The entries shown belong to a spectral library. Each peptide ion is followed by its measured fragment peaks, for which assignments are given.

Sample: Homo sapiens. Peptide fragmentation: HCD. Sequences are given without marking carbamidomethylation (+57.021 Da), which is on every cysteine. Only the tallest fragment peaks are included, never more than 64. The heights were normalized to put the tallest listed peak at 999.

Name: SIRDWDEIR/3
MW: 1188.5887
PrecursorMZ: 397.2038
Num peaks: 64
110.072 69
112.087 18 Imm-R-17
120.081 41
128.107 21
129.102 64
130.065 272
132.080 56
136.076 38
156.113 16
158.093 66 y1-17
159.092 119 Imm-W
170.060 22
173.128 684 a2
175.119 286 y1
197.129 22
200.121 44 y3-18^2
201.123 67 b2
236.629 19 b4^2
237.990 204
245.077 18 internal DE
250.987 213
253.165 34
271.177 49 y2-17
272.134 42 internal RD
277.986 21
281.980 240
288.203 526 y2
295.012 361
295.995 51
305.991 999
306.667 52
315.671 275
320.663 18 b5-18^2
357.223 50 b3
387.186 16 b6^2
399.235 148 y3-18
400.270 35
417.245 439 y3
427.676 18
430.219 66
456.183 38
458.215 91 internal RDW
472.251 172 b4
486.237 98 y7-18^2
486.732 71 y7-17^2
489.279 21
495.243 610 y7^2
499.259 18
514.262 51 y4-18
521.768 35
532.273 329 y4
551.785 176 y8^2
571.303 17
572.314 20
573.240 189 internal RDWD
630.333 45 a5
644.300 122
658.329 53 b5
686.320 36
702.282 91
718.346 37 y5
773.356 87 b6
815.371 34 y6-18
833.375 34 y6
How sure: 99%

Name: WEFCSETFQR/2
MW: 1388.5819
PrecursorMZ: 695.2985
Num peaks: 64
102.056 131 Imm-E
104.053 57
110.072 135
120.081 343 Imm-F
129.066 61
129.103 199
130.065 362
132.081 156
133.043 79 Imm-C(cam)
136.076 108
147.113 109
158.093 58 y1-17
159.092 734 Imm-W
165.103 137
169.134 66
170.060 440
173.129 211
175.119 495 y1
183.149 78
197.129 54
199.181 56
201.124 161
211.144 136
215.139 69
216.102 555
225.103 159
232.112 70
243.113 76
244.166 103
245.077 103
253.097 89
259.093 90
270.124 58
271.108 165
288.135 341 a2
299.103 287
303.178 80 y2
308.107 81 internal FC
316.130 537 b2
324.228 80
413.203 73
418.176 77
425.276 71
435.204 58 a3
436.205 77
450.247 110 y3
463.198 65 b3
551.295 250 y4
562.336 61
565.249 64
639.354 77
656.363 69
657.365 109
676.280 163
680.337 171 y5
730.386 160
767.369 509 y6
829.453 116
927.400 517 y7
966.514 97
1067.561 81
1074.469 999 y8
1185.501 111 y9-18
1203.512 322 y9
How sure: 99%

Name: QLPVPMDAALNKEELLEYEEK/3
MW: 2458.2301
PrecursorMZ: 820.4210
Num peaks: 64
101.071 98 a1
102.056 44 Imm-E
104.053 40 Imm-M
110.072 88
120.081 293
129.066 153
129.102 338 y1-18
130.087 98 y1-17
136.076 172 Imm-Y
141.066 91
141.102 38
143.118 199
145.097 39
147.112 149 y1
159.092 41
169.134 537 internal PV-28
171.112 76
173.092 115
173.128 71
175.119 91
196.145 298
197.129 536 internal PV
199.181 47
201.106 73
201.123 40
213.160 92
214.155 910 a2
224.139 272 b2-18
225.123 37 b2-17
228.134 86 internal LN
230.150 76
242.150 231 b2
258.145 41 y2-18
276.155 119 y2
298.139 114
316.151 73
322.176 129 b3-17
344.126 127 internal PMD
369.222 109
420.260 39 b4-18
486.202 97 internal PMDAA
568.261 87 y4
599.283 37 internal PMDAAL
626.420 42
667.309 37
674.667 250
697.303 39 y5
707.320 65
810.386 39 y6
814.404 36
814.740 91 prec-17^3
897.432 43
944.506 44
1002.974 45 y17-17^2
1011.489 999 y17^2
1058.462 101
1085.463 43
1089.570 45
1109.549 727 y19^2
1181.553 100 y9
1309.642 44 y10
1354.650 37
1423.654 93
2171.279 40
How sure: 99%